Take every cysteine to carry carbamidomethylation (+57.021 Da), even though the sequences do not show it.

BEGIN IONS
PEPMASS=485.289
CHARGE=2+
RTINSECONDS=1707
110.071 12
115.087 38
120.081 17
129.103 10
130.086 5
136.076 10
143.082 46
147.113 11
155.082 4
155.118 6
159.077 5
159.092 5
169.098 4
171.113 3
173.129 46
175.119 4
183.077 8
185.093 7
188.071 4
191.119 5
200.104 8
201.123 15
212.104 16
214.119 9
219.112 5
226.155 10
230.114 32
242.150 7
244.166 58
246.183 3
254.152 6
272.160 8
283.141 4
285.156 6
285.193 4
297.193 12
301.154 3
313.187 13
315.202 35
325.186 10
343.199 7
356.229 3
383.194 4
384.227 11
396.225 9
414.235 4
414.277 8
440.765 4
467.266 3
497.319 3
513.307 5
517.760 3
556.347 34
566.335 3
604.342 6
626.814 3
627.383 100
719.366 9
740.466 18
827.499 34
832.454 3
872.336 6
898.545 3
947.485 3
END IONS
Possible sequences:
#1 AASIAAAVAPK - 0.99
Molecular formula: C43H76N12O13; Intensity explained: 77%; Cleavages seen: 7 of 10; Taxon: Homo sapiens; Neutral mass: 968.563 Da; Residues whose order the peaks leave open: A6-V8
Peak annotations:
115.087  a(2)
129.103  y(1)-H2O
130.086  y(1)-NH3
143.082  b(2)
147.113  y(1)
159.077  int(AS)
169.098  int(AP)
171.113  int(AV)
173.129  int(SI-CO)
201.123  int(SI)
212.104  b(3)-H2O
214.119  int(AAA)
226.155  y(2)-H2O
230.114  b(3)
242.150  int(AAV)
244.166  y(2)
254.152  int(ASI-H2O)
272.160  int(ASI)
297.193  y(3)-H2O
313.187  int(AAAV)
315.202  y(3)
325.186  b(4)-H2O
343.199  b(4)
396.225  b(5)-H2O
414.235  b(5)
440.765  y(10)-H2O++
467.266  b(6)-H2O
556.347  y(6)
627.383  y(7)
740.466  y(8)
827.499  y(9)

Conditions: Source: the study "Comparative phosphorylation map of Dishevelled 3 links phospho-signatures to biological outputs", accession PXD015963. The sample analysed here came from Homo sapiens. The sample: strain: HEK293T; material: cells, anti-FLAG immunoprecipitate (DVL3 gel band); genotype: FLAG-DVL3 overexpression; treatment: NEK2 co-expression; extract: unenriched digest. Proteolytic enzyme: trypsin. Instrument and fragmentation method: LTQ Orbitrap Elite, HCD.